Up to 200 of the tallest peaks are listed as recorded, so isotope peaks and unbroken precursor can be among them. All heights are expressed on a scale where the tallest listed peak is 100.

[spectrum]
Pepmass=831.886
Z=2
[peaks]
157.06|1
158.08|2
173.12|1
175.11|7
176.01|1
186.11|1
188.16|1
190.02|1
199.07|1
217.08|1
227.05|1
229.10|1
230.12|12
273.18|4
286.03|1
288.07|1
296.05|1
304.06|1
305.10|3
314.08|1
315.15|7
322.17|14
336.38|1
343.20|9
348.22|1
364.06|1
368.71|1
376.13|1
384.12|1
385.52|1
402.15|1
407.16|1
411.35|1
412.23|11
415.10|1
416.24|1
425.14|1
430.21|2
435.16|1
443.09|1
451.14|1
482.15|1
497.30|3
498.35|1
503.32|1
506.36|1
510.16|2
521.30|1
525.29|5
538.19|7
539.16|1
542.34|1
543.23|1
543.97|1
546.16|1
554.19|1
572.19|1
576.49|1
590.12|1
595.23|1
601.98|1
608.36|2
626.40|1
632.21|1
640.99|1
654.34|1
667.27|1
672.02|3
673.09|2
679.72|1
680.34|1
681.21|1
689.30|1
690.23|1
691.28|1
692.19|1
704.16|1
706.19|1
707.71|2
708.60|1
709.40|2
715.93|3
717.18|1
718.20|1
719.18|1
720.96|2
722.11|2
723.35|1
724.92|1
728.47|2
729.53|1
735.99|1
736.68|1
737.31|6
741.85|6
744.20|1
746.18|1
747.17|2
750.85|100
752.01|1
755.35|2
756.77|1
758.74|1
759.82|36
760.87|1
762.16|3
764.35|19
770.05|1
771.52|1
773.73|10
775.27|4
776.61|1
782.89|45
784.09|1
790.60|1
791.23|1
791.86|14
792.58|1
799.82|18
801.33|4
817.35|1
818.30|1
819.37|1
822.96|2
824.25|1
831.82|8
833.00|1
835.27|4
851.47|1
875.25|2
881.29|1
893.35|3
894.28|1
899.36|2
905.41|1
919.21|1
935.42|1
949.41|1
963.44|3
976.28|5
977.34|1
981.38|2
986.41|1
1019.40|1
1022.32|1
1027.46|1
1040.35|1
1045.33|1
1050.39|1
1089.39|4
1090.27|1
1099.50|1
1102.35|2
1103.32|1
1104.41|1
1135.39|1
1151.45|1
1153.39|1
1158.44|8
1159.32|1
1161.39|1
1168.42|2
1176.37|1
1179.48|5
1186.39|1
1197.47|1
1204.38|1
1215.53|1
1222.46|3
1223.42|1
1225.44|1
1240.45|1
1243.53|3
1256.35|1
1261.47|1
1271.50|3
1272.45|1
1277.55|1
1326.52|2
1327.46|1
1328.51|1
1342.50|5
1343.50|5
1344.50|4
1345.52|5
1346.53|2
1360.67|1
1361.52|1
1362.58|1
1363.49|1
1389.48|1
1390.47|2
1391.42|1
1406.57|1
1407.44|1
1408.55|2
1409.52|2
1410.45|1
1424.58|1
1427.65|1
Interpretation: [TMT6plex]-LS[Phospho]LM[Oxidation]EPESEFR
Certainty: 99%
Mods: a TMT 6/10/11-plex tag on the N-terminus, phosphorylation on S2 and oxidation on M4 | Formula: C66[13C]4H113N15[15N]O26PS | Monoisotopic mass: 1661.7575 Da | Backbone bonds with an ion: 6 of 10 | Observed mass: 1661.757 Da
Fragment ions:
* 158.08 = y1-NH3+
* 175.11 = y1+
* 305.10 = y2-NH3+
* 315.15 = a1+
* 322.17 = y2+
* 343.20 = b1+
* 412.23 = b2-H3PO4+
* 525.29 = b3-H3PO4+
* 538.19 = y4+
* 539.16 = y4+ 13C
* 764.35 = y6+
* 782.89 = parent-H3PO4++
* 801.33 = b5-H3PO4+
* 822.96 = parent-H2O++
* 893.35 = y7+
* 894.28 = y7+ 13C
* 1222.46 = y10-H3PO4+
* 1223.42 = y10-H3PO4+ 13C
* 1243.53 = b9-H3PO4+

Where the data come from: Derived from Homo sapiens. Sample details: material: liver biopsy; clinical group: chronic hepatitis C virus infection; treatment: before and after direct-acting antiviral therapy mixed in TMT plex. Tandem mass spectra were obtained on Orbitrap Fusion. Expect fragment mass errors of up to 0.5 m/z.